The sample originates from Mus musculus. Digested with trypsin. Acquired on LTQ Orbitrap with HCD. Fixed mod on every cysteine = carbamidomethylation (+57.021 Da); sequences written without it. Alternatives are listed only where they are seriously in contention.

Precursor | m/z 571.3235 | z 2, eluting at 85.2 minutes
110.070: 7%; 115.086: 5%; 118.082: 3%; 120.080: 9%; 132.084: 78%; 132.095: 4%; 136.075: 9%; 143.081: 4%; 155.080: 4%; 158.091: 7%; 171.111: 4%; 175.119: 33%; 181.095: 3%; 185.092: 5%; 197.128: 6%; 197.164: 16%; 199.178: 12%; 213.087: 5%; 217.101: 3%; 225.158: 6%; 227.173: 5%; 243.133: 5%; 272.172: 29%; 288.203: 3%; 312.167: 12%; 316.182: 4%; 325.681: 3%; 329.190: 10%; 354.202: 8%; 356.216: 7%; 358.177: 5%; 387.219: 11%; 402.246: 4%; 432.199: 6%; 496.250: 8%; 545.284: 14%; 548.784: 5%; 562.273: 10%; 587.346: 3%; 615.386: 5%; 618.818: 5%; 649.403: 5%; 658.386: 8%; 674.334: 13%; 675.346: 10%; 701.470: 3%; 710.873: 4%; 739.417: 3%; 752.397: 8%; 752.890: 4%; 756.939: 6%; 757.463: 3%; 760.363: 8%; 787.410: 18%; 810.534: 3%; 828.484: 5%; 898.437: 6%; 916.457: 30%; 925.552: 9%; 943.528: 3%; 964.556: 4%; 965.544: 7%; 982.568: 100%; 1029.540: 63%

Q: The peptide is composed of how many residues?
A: Number of residues: 11.

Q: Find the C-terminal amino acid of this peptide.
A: R, arginine.

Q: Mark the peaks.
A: y1 at 175.119, y6 at 658.386, y8 at 828.484, y9 at 925.552, y10 at 982.568, b2 at 217.101, y1-NH3 at 158.091, y10-H2O at 964.556, y10-NH3 at 965.544, a1 at 132.084, int ILE at 356.216

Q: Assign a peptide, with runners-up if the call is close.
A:
  [Dimethyl]-MGPGIGAILER (0.90)

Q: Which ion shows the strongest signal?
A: m/z 982.568 is assigned as y10, that is, the last 10 residues (GPGIGAILER), charge 1+.

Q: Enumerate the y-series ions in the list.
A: y1, y6, y8, y9 and y10.